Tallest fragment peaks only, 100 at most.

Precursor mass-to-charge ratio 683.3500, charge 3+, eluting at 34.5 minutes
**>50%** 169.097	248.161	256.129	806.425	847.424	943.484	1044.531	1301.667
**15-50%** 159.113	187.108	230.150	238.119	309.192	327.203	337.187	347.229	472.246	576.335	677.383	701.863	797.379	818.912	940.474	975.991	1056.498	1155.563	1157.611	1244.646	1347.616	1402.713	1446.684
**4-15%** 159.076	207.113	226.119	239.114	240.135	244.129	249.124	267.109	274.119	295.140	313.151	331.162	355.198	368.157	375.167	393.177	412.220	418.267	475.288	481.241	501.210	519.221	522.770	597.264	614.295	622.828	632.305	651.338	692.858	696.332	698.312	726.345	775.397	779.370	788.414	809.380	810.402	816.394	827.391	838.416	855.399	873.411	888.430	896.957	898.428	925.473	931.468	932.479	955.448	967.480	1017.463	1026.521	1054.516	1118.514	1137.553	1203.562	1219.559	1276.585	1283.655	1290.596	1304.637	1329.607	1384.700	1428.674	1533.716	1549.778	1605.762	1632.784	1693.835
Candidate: PASVGSFTGSITHETTGAVTK (confidence 0.99)
Mods: none
Calculated mass: 2047.0222 Da
Precursor error: +2.9 ppm
Source protein: Endonuclease/exonuclease/phosphatase (Fjoh_0074, A5FNW0)
Protein's organism: Flavobacterium johnsoniae
Peptide ends: one end was not made by the enzyme
Order not shown by the fragments: T20-K21
Annotated peaks: 159.08 = AS internal; 159.11 = SV-CO internal; 169.10 = b2+; 187.11 = SV internal; 226.12 = SVG-H2O internal; 230.15 = y2-H2O+; 238.12 = b3-H2O+; 239.11 = TH internal; 244.13 = SVG internal; 248.16 = y2+; 249.12 = FT internal; 256.13 = b3+; 267.11 = HE internal; 327.20 = a4+; 331.16 = SVGS internal; 337.19 = b4-H2O+; 347.23 = y3+; 355.20 = b4+; 368.16 = THE internal; 393.18 = GSFT internal; 412.22 = b5+; 418.27 = y4+; 472.25 = y9++; 475.29 = y5+; 481.24 = b6-H2O+; 522.77 = y10++; 576.34 = y6+; 622.83 = y12++; 651.34 = y13++; 677.38 = y7+; 692.86 = y14-H2O++; 701.86 = y14++; 775.40 = y15++; 788.41 = y8-H2O+; 806.43 = y8+; 810.40 = y16-NH3++; 818.91 = y16++; 838.42 = y17-H2O++; 847.42 = y17++; 873.41 = b10-H2O+; 896.96 = y18++; 925.47 = y9-H2O+; 931.47 = y19-H2O++; 940.47 = y19++; 943.48 = y9+; 967.48 = y20-NH3++; 975.99 = y20++; 1026.52 = y10-H2O+; 1044.53 = y10+; 1157.61 = y11+; 1244.65 = y12+; 1283.66 = y13-H2O+; 1301.67 = y13+; 1384.70 = y14-H2O+; 1402.71 = y14+; 1549.78 = y15+; 1693.84 = y17+

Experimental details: Organism(s): Flavobacterium johnsoniae UW101. The study characterises the O-glycoproteome of the gliding Bacteroidota bacterium Flavobacterium johnsoniae, identifying glycosylation sites and the major glycan structure. Cells were fractionated into membrane (cell envelope), soluble and culture fluid fractions. Each fraction was separated by SDS-PAGE into 12 bands and analysed. Recorded for this sample: strain: UW101; extract: SDS-PAGE gel bands, trypsin digest. Protease for the digest: trypsin. What were the spectra measured on? Orbitrap Fusion Lumos.